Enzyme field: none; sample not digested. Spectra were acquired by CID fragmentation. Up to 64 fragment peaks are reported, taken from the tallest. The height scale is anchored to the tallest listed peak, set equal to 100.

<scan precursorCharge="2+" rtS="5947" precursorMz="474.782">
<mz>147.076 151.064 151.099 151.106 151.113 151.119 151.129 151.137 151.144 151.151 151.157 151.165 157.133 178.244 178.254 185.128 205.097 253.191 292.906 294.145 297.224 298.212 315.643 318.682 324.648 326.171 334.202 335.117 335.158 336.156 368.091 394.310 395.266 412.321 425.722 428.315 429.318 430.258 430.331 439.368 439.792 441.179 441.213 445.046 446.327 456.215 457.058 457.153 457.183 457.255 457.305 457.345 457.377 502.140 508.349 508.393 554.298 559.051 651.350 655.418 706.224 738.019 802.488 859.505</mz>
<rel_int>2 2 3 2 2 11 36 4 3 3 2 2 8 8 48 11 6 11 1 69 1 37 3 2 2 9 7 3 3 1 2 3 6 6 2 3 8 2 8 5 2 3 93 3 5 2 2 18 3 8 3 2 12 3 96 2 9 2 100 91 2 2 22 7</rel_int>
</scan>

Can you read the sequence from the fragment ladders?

From precursor m/z 474.782 and charge 2+, the neutral mass comes to 947.549 Da.

y series from the C-terminal end, starting value H2O + H+ (19.018):
y 147.076: +128.058 = a gap that may be Q, or A + G (this step gives no order)
y 294.145: +147.069 = F
y 441.213: +147.068 = F
y 554.298: +113.085 = L/I
y 651.350: +97.052 = P
Spacing between the final y ion and MH+: 297.21 = a gap, left open

b ladder from the N-terminus, baseline proton = 1.007:
b2 185.128: +184.121 = a gap that may be A + L/I (this step gives no order)
b3 298.212: +113.084 = L/I
b4 395.266: +97.054 = P
b5 508.349: +113.083 = L/I
b6 655.418: +147.069 = F
b7 802.488: +147.070 = F
b8 859.505: +57.017 = G
The last b ion falls 71.04 short of MH+ minus water, which corresponds to A

What the steps support is <gap 184.121>LPLFFGA; they leave the rest open. Each L may be isoleucine.

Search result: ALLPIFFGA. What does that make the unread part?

184.121: AL, 184.121 by calculation
Peptide mass: 947.548 Da (calculated).

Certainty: confident, 99%
Fragment matches:
mz,ion
147.08,y2
294.15,y3
441.21,y4
554.30,y5
651.35,y6
185.13,b2
298.21,b3
395.27,b4
508.35,b5
655.42,b6
802.49,b7
859.51,b8
157.13,a2
205.10,internal FG